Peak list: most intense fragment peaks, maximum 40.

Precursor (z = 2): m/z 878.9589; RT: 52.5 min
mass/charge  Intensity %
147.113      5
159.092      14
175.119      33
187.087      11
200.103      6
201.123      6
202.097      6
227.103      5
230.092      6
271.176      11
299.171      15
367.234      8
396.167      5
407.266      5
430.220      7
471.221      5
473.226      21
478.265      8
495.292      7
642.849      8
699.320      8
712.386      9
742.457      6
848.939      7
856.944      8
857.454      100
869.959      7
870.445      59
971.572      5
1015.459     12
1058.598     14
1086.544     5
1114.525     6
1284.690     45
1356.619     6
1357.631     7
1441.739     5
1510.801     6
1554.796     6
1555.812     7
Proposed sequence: [+43.0058]-WSRPESTQVQNILR, 99%
Calculated monoisotopic mass: 1755.9016 Da
Share of listed intensity explained: 56%
Species: Homo sapiens
Residues the ladder does not order: S2-R3, P4-E5, T7-Q8, Q10-N11
Marked peaks:
m/z 159.092: immonium W
m/z 175.119: y1+
m/z 202.097: a1+
m/z 227.103: PE internal
m/z 230.092: b1+
m/z 271.176: y2-NH3+
m/z 473.226: b3+
m/z 642.849: y11++
m/z 699.320: b5+
m/z 712.386: y12-NH3++
m/z 742.457: y6+
m/z 869.959: p-H2O++
m/z 870.445: p-NH3++
m/z 971.572: y8+
m/z 1015.459: b8+
m/z 1058.598: y9+
m/z 1114.525: b9+
m/z 1284.690: y11+
m/z 1356.619: b11+
m/z 1357.631: b11+ isotope
m/z 1510.801: y13-NH3+

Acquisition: Organism of origin: Homo sapiens. Conditions of this sample: clinical group: histologically normal; time: adult; material: monocytes; extract: basic reversed-phase peptide fractionation; method: basic reversed-phase fractionation, LTQ Orbitrap Elite; fraction: 15. The peptide ions were fragmented by HCD.